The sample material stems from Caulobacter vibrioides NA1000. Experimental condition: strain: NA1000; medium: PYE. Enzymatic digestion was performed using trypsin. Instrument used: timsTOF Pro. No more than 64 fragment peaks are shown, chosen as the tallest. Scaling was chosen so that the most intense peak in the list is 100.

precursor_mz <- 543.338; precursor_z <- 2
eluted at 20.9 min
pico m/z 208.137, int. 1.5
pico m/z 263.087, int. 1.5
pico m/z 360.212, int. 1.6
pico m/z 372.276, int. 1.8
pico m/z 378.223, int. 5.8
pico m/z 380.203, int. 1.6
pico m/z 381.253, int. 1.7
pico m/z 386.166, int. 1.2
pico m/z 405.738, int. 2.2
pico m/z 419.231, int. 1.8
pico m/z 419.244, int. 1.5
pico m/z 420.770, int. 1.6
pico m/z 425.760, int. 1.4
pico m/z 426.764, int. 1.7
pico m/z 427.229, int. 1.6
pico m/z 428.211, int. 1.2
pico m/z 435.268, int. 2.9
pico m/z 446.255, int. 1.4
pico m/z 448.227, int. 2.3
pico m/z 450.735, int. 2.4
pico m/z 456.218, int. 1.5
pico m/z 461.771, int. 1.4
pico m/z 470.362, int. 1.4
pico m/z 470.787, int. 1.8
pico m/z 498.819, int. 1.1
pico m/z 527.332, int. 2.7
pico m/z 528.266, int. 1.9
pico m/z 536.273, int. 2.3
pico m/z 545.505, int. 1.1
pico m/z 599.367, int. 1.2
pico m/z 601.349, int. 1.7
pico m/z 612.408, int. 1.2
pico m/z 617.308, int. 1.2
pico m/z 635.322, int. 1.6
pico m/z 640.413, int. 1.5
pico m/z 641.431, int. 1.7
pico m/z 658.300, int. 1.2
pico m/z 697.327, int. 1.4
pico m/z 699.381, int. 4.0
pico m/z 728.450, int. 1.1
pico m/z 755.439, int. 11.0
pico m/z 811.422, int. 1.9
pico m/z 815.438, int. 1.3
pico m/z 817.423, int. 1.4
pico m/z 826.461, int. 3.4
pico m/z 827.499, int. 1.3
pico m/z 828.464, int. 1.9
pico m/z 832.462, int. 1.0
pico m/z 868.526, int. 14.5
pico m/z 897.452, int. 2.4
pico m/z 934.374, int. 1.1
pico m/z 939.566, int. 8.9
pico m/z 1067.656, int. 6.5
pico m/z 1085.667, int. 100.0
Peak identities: y4 = 446.255, b4 = 527.332, b5 = 640.413, b6 = 755.439, b6 2+ = 378.223, b7 = 868.526, b8 = 939.566, b7-H2O 2+ = 425.760, b8-NH3 2+ = 461.771, precursor = 1085.667
Likeliest peptide: KRLELDIAK
Assignment confidence: 98%
Modified residues: none | Theoretical neutral mass: 1084.6604 Da | Intensity explained: 65% | Cleavages seen: 5 of 8 | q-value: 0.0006 | Protein: histidine kinase (CCNA_02587, A0A0H3CAX2) | Organism: Caulobacter vibrioides | Measured neutral mass: 1084.661 Da